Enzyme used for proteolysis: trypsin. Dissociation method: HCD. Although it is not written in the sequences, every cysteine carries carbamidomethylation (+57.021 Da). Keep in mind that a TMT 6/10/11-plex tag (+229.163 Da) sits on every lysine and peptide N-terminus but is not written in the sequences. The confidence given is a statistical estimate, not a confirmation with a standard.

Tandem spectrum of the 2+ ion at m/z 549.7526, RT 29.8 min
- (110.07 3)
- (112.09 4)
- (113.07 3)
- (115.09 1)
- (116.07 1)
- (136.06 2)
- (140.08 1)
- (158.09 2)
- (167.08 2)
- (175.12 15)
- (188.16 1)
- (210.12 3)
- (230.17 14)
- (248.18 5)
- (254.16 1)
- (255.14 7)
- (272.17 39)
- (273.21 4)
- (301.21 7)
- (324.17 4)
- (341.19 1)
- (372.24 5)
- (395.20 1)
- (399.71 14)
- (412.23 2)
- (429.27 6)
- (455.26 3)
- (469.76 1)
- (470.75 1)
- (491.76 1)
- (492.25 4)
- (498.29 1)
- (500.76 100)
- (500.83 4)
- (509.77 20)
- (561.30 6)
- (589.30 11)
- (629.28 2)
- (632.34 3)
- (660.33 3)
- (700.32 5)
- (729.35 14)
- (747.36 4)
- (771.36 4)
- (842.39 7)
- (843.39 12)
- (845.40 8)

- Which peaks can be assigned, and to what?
  175.12 → y1 +R
272.17 → y2 +P
301.21 → b1 +A
372.24 → b2 +A
429.27 → b3 +G
589.30 → b4 +C
660.33 → b5 +A
158.09 → y1-NH3
254.16 → y2-H2O
255.14 → y2-NH3
341.19 → y3-H3PO4
412.23 → y4-H3PO4
629.28 → y6-H3PO4
700.32 → y7-H3PO4
729.35 → b6-H3PO4
273.21 → a1
561.30 → a4
632.34 → a5
500.76 → parent-H3PO4^2
112.09 → imm. R-NH3
230.17 → intact tag

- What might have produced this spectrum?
  AAGCAS(ph)PR - 99%

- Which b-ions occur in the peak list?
  b1, b2, b3, b4 and b5.

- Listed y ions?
  y1 and y2.